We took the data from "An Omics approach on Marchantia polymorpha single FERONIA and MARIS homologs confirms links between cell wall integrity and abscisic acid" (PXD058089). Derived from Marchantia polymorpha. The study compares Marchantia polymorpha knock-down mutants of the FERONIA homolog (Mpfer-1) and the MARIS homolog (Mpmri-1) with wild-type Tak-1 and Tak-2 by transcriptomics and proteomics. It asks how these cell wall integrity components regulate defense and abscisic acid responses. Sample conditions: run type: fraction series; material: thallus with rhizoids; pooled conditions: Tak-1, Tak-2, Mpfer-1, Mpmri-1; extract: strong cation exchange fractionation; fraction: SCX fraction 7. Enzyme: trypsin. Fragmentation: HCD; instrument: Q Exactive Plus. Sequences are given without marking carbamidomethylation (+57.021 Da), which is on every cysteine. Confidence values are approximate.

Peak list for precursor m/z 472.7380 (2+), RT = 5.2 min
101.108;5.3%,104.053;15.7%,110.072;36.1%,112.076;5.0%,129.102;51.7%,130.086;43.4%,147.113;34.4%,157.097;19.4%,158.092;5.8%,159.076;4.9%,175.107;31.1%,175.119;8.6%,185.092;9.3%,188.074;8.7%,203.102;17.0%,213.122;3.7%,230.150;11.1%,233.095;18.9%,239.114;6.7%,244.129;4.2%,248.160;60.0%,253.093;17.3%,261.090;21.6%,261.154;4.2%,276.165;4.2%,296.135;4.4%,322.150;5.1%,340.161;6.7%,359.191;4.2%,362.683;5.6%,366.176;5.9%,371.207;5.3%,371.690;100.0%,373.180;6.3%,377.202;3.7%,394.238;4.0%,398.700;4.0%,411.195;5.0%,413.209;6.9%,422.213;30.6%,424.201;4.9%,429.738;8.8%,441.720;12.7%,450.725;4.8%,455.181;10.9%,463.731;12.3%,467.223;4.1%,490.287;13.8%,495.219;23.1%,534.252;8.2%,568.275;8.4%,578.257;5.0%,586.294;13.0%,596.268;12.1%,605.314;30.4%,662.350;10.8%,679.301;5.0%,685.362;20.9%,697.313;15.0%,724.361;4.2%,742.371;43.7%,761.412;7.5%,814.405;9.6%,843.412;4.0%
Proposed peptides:
  TTHDLETK (prob. 0.99)
Mods: none
Chemical formula: C39H65N11O16
Monoisotopic mass: 943.4611 Da
Explained intensity: 70%
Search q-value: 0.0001
Protein: 5-oxoprolinase (AXG93_4666s1210, A0A176W262)
Residues: 311-318
Organism: Marchantia polymorpha
Order not fixed by the main ion series: none
Matched peaks:
147.113,y1
248.160,y2
377.202,y3
490.287,y4
605.314,y5
742.371,y6
371.690,y6++
843.412,y7
422.213,y7++
203.102,b2
340.161,b3
568.275,b5
697.313,b6
129.102,y1-H2O
130.086,y1-NH3
230.150,y2-H2O
359.191,y3-H2O
724.361,y6-H2O
362.683,y6-H2O++
413.209,y7-H2O++
185.092,b2-H2O
322.150,b3-H2O
679.301,b6-H2O
175.107,a2
463.731,prec-H2O++
239.114,int TH
253.093,int HD
366.176,int HDL
467.223,int THDL
495.219,int HDLE
101.108,immonium K
110.072,immonium H